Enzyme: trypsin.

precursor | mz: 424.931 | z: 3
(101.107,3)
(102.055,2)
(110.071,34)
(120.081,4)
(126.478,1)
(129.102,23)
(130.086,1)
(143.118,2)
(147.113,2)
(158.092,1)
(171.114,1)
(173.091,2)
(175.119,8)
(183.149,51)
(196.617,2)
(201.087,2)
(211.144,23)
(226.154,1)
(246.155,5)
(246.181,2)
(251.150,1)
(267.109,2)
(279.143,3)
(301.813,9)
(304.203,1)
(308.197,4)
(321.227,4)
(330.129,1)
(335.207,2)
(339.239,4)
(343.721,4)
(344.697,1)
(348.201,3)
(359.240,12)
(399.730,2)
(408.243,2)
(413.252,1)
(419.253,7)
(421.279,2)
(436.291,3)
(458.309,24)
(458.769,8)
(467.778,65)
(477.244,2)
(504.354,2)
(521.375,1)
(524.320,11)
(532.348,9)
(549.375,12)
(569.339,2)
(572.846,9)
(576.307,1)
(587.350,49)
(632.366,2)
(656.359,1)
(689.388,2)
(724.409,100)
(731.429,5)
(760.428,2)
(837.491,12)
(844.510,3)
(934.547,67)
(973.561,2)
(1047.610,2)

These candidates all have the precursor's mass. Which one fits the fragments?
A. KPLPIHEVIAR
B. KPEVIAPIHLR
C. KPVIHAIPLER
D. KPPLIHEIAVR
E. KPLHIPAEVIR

A

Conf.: almost certain
Fragment ions:
m/z 175.119: y1
m/z 246.155: y2
m/z 359.240: y3
m/z 458.309: y4
m/z 587.350: y5
m/z 724.409: y6
m/z 837.491: y7
m/z 419.253: y7++
m/z 934.547: y8
m/z 467.778: y8++
m/z 524.320: y9++
m/z 572.846: y10++
m/z 226.154: b2
m/z 339.239: b3
m/z 436.291: b4
m/z 549.375: b5
m/z 343.721: b6++
m/z 408.243: b7++
m/z 158.092: y1-NH3
m/z 569.339: y5-H2O
m/z 458.769: y8-H2O++
m/z 321.227: b3-H2O
m/z 532.348: b5-NH3
m/z 335.207: b6-NH3++
m/z 399.730: b7-NH3++
m/z 101.107: a1
m/z 183.149: internal PL-CO
m/z 211.144: internal PL
m/z 251.150: internal IH
m/z 267.109: internal HE
m/z 308.197: internal PLP
m/z 348.201: internal PIH
m/z 421.279: internal PLPI
m/z 477.244: internal PIHE
m/z 102.055: imm E
m/z 110.071: imm H